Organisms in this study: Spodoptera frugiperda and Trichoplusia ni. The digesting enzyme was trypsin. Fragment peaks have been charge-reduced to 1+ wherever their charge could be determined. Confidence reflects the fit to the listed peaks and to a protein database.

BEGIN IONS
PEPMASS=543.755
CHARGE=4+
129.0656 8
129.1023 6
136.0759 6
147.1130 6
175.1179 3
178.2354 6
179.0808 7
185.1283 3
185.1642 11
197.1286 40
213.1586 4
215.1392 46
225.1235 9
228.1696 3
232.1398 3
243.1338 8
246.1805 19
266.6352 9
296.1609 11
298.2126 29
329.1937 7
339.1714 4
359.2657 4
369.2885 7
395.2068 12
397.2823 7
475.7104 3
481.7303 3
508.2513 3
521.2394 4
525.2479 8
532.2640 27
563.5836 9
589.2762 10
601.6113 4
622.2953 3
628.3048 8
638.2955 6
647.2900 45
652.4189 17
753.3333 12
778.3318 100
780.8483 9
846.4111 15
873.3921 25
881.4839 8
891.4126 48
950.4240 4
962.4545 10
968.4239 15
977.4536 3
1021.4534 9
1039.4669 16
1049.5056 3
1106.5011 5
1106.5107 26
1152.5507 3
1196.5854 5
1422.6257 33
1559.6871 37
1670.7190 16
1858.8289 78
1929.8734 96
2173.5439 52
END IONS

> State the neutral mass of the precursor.
2170.991 Da, the result of (m/z minus 1.00728) times 4.

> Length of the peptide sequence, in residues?
The peptide is 21 residues long.

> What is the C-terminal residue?
Residue: arginine (R).

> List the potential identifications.
EIAGLEHGGMAGSALMDHYGR (prob. 0.99)

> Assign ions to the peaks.
129.0656: int. AG | 136.0759: immonium Y | 175.1179: y1 | 185.1283: int. IA | 215.1392: a2 | 225.1235: b2-H2O | 232.1398: y2 | 243.1338: b2 | 266.6352: y4(2+) | 296.1609: b3-H2O | 395.2068: y3 | 481.7303: y8(2+) | 525.2479: y9(2+) | 532.2640: y4 | 563.5836: y16(3+) | 589.2762: y11(2+) | 647.2900: y5 | 778.3318: y6 | 846.4111: b9-H2O | 891.4126: y7 | 962.4545: y8 | 977.4536: b10-H2O | 1106.5011: y10 | 1422.6257: y14 | 1559.6871: y15 | 1670.7190: y16-H2O | 1858.8289: y18 | 1929.8734: y19

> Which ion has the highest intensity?
m/z 778.3318 = y6; the last 6 residues (MDHYGR), charge 1+.

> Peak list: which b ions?
b2.

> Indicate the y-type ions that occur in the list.
y1, y2, y3, y4, y5, y6, y7, y8, y9, y10, y11, y14, y15, y16, y18 and y19.

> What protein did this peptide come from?
MAP kinase-activating death domain protein (LOC113508383, A0A7E5X1X9, Trichoplusia ni), residues 1238 to 1258.